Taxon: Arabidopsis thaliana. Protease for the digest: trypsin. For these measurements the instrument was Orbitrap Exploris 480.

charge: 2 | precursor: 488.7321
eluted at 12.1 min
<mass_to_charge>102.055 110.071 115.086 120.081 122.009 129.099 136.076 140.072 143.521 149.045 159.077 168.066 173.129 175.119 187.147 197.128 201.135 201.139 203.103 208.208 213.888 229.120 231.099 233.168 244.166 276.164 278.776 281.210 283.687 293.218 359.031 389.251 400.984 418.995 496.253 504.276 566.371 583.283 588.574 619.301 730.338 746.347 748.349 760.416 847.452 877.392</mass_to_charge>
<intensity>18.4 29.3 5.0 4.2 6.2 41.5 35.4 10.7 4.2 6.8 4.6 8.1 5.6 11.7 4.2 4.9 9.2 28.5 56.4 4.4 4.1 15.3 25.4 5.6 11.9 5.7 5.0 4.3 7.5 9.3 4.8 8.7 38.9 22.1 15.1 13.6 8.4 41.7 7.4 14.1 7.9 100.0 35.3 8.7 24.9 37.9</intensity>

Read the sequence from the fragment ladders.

Precursor at m/z 488.7321 and 2+, hence neutral mass 975.450 Da.

From a start of water plus a proton (19.018), the y ions read from the C-terminal end:
y1 175.119: +156.101 = R
y2 276.164: +101.045 = T
y3 389.251: +113.087 = L/I
y4 504.276: +115.025 = D
y5 619.301: +115.025 = D
y6 748.349: +129.048 = E
y7 877.392: +129.043 = E
Final y -> MH+: 99.06 = V

The peptide comes out as VEEDDLTR, calculated mass 975.451 Da. Note that the steps do not separate L from I.

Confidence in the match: confident
Annotation: imm(E) = 102.055 | y1 = 175.119 | b2 = 229.120 | y2 = 276.164 | y3 = 389.251 | y4 = 504.276 | y5 = 619.301 | y6-H2O = 730.338 | y6 = 748.349 | y7 = 877.392